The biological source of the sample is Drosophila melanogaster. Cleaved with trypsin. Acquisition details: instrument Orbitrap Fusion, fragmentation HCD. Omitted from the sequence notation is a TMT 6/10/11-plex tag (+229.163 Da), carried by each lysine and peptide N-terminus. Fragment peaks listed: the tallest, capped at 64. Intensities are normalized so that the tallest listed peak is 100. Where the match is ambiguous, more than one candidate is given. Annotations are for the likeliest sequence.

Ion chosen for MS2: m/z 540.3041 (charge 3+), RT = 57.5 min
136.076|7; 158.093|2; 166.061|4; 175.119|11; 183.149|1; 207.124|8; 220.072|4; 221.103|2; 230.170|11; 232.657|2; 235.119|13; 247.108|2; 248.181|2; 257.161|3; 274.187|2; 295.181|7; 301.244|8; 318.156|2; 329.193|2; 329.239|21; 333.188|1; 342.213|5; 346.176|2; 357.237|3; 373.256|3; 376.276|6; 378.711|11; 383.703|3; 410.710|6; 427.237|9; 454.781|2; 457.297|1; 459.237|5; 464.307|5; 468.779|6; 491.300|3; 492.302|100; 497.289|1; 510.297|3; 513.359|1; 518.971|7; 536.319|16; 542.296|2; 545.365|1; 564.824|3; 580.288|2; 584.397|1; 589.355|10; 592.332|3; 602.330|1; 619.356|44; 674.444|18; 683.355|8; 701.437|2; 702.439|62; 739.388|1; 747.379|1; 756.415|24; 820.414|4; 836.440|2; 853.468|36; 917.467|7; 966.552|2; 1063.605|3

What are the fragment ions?
136.076 is imm(Y), 158.093 is y1-NH3, 175.119 is y1, 207.124 is int PH-CO, 230.170 is whole tag, 235.119 is int PH, 257.161 is y2-NH3, 274.187 is y2, 301.244 is a1, 329.239 is b1, 373.256 is y3, 378.711 is y6-CH4SO 2+, 410.710 is y6 2+, 427.237 is y7-CH4SO 2+, 459.237 is y7 2+, 464.307 is a2, 468.779 is b6 2+, 492.302 is b2, 518.971 is precursor-CH4SO 3+, 536.319 is y4, 542.296 is b7 2+, 589.355 is b3, 619.356 is y5-CH4SO, 674.444 is a4, 683.355 is y5, 702.439 is b4, 756.415 is y6-CH4SO, 820.414 is y6, 853.468 is y7-CH4SO, 917.467 is y7, 966.552 is y8-CH4SO, 1063.605 is y9-CH4SO

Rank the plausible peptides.
VYPLPHM[Oxidation]YVVR (99%)

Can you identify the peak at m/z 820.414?
The signal at m/z 820.414 corresponds to y6, namely the last 6 residues (HMYVVR), charge 1+.